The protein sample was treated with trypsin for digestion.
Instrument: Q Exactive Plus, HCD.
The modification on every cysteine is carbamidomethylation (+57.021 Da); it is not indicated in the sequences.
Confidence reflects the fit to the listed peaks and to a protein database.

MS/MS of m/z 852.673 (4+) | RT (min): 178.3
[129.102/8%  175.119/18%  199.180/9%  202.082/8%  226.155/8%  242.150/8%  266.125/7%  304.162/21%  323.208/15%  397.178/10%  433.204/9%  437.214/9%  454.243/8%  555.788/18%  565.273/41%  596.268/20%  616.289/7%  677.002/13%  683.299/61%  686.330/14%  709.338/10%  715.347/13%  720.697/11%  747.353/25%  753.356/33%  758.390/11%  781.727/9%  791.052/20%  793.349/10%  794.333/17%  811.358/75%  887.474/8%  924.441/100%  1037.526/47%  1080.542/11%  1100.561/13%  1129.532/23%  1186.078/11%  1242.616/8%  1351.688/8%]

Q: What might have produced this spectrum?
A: TPTHQPPKPGS(+79.97)PGRPACPLSNLLLQSYEER (confident)

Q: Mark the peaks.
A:
  175.119 y1
  202.082 internal-SN
  226.155 internal-PK
  242.150 internal-LQ
  266.125 internal-HQ
  304.162 y2
  323.208 internal-PPK
  397.178 y6-H2O 2+
  433.204 y3
  437.214 b4
  555.788 b11-H3PO4 2+
  565.273 b5
  596.268 y4
  616.289 b17 3+
  683.299 y5
  686.330 b19 3+
  715.347 b20 3+
  753.356 b21 3+
  791.052 b22 3+
  793.349 y6-H2O
  794.333 y6-NH3
  811.358 y6
  887.474 b8
  924.441 y7
  1037.526 y8
  1080.542 b21-H3PO4 2+
  1100.561 y19 2+
  1129.532 b21 2+
  1186.078 b22 2+
  1242.616 b23 2+
  1351.688 y11